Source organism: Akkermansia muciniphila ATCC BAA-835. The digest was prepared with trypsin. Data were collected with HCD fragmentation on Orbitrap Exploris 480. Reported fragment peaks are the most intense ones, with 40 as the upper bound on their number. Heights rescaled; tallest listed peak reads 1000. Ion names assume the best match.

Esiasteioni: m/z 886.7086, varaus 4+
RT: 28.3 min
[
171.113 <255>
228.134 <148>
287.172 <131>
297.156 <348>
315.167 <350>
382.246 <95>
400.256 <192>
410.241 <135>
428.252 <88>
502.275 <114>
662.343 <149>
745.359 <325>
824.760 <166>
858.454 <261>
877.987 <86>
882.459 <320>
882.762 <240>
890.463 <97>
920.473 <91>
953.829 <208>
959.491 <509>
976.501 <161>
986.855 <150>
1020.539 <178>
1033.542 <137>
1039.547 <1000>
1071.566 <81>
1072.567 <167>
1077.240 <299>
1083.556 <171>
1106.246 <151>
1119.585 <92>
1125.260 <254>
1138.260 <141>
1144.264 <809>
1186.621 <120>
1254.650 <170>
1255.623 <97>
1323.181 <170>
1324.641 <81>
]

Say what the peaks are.
y28+++ (1039.55), y32+++ (1144.26), y8+ (959.49), b4+ (315.17), b4-H2O+ (297.16), y6+ (745.36), prec-NH3++++ (882.46), y29+++ (1077.24), y7+ (858.45), b2+ (171.11), y31+++ (1125.26), y25+++ (953.83), a5+ (400.26), y27+++ (1020.54), y19++ (1083.56), y23++ (1323.18), y22++ (1254.65), y9+ (1072.57), b24+++ (824.76), y17++ (976.50), y30+++ (1106.25), y26+++ (986.86), y11++ (662.34), b3+ (228.13), b5-H2O+ (410.24), a4+ (287.17), y10+ (1186.62), y4+ (502.28), b5+ (428.25)

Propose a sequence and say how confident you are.
IGGSIGTVTLHNDIVDSQKVADHNITINEAQQR
Est. probability: 99%

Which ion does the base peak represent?
m/z 1039.547 is y28+++: the last 28 residues (GTVTLHNDIVDSQKVADHNITINEAQQR), charge 3+.

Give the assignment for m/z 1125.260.
You are looking at y31+++ at m/z 1125.260, which corresponds to the last 31 residues (GSIGTVTLHNDIVDSQKVADHNITINEAQQR), charge 3+.

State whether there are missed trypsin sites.
Total missed: 1 (after K19).

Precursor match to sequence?
That is an error of -0.7 ppm, since the calculated m/z is 886.7092.